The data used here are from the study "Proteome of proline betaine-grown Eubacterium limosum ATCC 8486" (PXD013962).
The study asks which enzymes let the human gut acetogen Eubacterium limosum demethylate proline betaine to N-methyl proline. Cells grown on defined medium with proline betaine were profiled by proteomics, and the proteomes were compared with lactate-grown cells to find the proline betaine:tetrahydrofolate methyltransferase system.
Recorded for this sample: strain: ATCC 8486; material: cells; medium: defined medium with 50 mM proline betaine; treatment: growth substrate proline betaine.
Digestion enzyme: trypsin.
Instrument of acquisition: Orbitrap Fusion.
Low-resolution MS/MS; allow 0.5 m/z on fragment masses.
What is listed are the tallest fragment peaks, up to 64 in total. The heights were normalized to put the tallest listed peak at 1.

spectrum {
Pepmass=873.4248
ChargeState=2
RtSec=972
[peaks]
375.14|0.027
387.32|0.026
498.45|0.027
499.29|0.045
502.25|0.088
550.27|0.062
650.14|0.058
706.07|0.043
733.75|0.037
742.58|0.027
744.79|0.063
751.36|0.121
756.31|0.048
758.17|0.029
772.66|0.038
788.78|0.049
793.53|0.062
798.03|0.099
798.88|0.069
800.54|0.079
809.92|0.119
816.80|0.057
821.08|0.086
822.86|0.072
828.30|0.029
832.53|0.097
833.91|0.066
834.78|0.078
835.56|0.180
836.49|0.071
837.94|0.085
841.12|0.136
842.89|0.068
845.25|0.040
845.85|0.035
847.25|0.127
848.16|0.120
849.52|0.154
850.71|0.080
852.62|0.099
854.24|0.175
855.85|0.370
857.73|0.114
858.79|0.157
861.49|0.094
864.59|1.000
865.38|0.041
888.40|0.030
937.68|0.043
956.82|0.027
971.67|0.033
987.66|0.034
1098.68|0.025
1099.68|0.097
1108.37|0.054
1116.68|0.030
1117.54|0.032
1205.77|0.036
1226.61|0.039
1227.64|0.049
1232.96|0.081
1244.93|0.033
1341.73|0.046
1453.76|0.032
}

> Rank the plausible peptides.
EQEEIKTEEKPEEK
Est. probability: 99%
Competing matches: n/a

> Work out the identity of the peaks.
502.25 is y4, 888.40 is y7, 1117.54 is y9, 987.66 is b8, 1116.68 is b9, 499.29 is b4-NH3, 1226.61 is b10-H2O, 1227.64 is b10-NH3, 1453.76 is b12-NH3, 1099.68 is y9-H2O or b9-NH3, 864.59 is parent-H2O^2

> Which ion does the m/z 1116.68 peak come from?
The identity of the m/z 1116.68 peak is b9: the first 9 residues (EQEEIKTEE), charge 1+.

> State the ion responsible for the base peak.
That's parent-H2O^2 at m/z 864.59, in other words the whole peptide after loss of water.

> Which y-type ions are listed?
y4, y7 and y9.